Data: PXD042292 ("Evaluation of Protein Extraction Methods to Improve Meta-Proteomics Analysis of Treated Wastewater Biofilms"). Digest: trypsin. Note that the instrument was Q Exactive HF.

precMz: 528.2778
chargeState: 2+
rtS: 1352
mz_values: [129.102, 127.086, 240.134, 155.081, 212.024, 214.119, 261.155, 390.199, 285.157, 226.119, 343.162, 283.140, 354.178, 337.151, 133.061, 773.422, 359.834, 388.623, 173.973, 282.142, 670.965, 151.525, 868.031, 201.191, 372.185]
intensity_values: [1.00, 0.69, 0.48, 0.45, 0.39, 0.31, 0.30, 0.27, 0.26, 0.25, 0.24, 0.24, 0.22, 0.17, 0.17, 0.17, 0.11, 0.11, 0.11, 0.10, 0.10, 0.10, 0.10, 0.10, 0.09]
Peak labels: 133.061: y1 +N, 261.155: y2 +K, 390.199: y3 +E, 773.422: y7, 155.081: b2 +GP, 283.140: b3 +Q, 354.178: b4 +A, 372.185: y3-H2O, 337.151: b4-NH3, 127.086: a2, 214.119: int(VN), 226.119: int(PQ), 285.157: int(AVN), 343.162: int(NVE)
Interpretation: GPQAVNVEKN [99%]
Mods: none; Elemental formula: C44H74N14O16; Monoisotopic mass: 1054.5407 Da; Mass error: +0.3 ppm; Matched intensity: 59%; Backbone bonds with an ion: 6 of 9; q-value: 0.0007; Order taken from the database: G1-P2, V5-V7